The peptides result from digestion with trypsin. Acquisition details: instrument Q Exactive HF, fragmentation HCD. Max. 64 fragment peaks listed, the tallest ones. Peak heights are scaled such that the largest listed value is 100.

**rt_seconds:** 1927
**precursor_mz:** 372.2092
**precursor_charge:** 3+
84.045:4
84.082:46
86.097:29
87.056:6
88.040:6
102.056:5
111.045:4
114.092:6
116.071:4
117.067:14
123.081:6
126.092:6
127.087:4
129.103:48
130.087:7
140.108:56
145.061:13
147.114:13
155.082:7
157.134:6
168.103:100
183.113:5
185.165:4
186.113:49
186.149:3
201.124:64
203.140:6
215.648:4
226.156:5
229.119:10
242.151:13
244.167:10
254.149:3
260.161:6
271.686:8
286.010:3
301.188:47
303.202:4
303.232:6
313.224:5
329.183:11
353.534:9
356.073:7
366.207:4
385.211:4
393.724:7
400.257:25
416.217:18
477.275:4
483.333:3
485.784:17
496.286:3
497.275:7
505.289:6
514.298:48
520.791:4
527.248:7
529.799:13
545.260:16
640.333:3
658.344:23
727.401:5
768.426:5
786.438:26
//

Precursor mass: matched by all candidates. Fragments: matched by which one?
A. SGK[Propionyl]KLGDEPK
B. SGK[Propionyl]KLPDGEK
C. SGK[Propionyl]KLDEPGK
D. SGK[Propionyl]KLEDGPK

D = SGK[Propionyl]KLEDGPK. Matched fragment ions of the b and y series: 10 for A, 9 for B, 10 for C and 12 for D.

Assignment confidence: fairly high, 90%
Peak labels: 147.114 (y1+), 244.167 (y2+), 301.188 (y3+), 416.217 (y4+), 545.260 (y5+), 658.344 (y6+), 786.438 (y7+), 393.724 (y7++), 485.784 (y8++), 514.298 (y9++), 145.061 (b2+), 329.183 (b3+), 129.103 (y1-H2O+), 130.087 (y1-NH3+), 226.156 (y2-H2O+), 527.248 (y5-H2O+), 640.333 (y6-H2O+), 768.426 (y7-H2O+), 385.211 (y7-NH3++), 477.275 (y8-NH3++), 505.289 (y9-H2O++), 117.067 (a2+), 366.207 (precursor-H2O+++), 483.333 (internal GK[Propionyl]KL), 84.045 (imm(E-H2O)), 84.082 (imm(K-NH3)), 86.097 (imm(L/I)), 88.040 (imm(D)), 102.056 (imm(E))